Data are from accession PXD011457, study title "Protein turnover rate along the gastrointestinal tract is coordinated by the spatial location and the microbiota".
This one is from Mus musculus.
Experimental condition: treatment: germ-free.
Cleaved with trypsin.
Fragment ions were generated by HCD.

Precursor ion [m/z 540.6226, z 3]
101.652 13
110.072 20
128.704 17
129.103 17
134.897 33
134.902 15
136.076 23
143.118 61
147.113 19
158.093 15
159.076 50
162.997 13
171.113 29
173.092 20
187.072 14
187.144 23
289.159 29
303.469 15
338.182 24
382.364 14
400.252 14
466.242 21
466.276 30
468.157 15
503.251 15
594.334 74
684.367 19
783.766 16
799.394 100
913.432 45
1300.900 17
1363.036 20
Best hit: DAVRELDNLQYRK
Assignment confidence: confident
Error: +2.0 ppm | Matched intensity: 60% | Cleavages seen: 7 of 12 | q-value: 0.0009 | Measured neutral mass: 1618.846 Da
Annotation: [(147.113, "y(1)+"), (466.276, "y(3)+"), (594.334, "y(4)+"), (187.072, "b(2)+"), (684.367, "b(6)+"), (799.394, "b(7)+"), (913.432, "b(8)+"), (129.103, "y(1)-H2O+"), (289.159, "y(4)-NH3++"), (159.076, "a(2)+"), (143.118, "internal AV-CO"), (171.113, "internal AV"), (136.076, "Imm-Y")]